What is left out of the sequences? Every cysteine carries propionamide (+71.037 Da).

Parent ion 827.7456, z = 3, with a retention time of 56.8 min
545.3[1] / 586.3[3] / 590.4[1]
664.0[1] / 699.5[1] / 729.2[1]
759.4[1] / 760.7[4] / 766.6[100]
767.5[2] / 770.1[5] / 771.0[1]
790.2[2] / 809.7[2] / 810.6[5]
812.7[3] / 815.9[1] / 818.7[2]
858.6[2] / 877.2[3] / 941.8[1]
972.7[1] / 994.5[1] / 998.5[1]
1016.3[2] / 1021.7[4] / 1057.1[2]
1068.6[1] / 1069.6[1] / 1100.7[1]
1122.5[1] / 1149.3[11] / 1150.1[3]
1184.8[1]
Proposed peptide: LAPSACNSQPWHFIVVDEPATK, 90%
Modified residues: only the fixed ones
Elemental formula: C112H169N29O33S
Calculated mass: 2480.2158 Da
Precursor mass error: -0.3 ppm
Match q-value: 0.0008
Residues the ladder does not order: P3-A5, C6-Q9, P10-I14, V15-K22
Peaks accounted for:
545.3[1] <none> / 586.3[3] <a6> / 590.4[1] <none>
664.0[1] <none> / 699.5[1] <none> / 729.2[1] <none>
759.4[1] <none> / 760.7[4] <none> / 766.6[100] <y20^3>
767.5[2] <none> / 770.1[5] <y13^2> / 771.0[1] <none>
790.2[2] <y21^3> / 809.7[2] <none> / 810.6[5] <none>
812.7[3] <b14^2> / 815.9[1] <none> / 818.7[2] <none>
858.6[2] <y8> / 877.2[3] <none> / 941.8[1] <none>
972.7[1] <none> / 994.5[1] <none> / 998.5[1] <none>
1016.3[2] <none> / 1021.7[4] <y17^2> / 1057.1[2] <none>
1068.6[1] <none> / 1069.6[1] <none> / 1100.7[1] <none>
1122.5[1] <none> / 1149.3[11] <y20^2> / 1150.1[3] <none>
1184.8[1] <none>

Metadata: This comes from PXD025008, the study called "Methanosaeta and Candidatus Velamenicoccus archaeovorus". The sample: run type: fraction series; organism: Methanosaeta and Candidatus Velamenicoccus archaeovorus (enrichment culture); material: cells; medium: methanogenic medium with limonene as carbon source; extract: 10 000 S pellet (10kS cells); fraction: gel slice 10. Digestion enzyme: trypsin. The instrument was LTQ Orbitrap Velos, and the fragmentation method was CID. Fragments were measured at unit resolution, so match them within 0.5 m/z.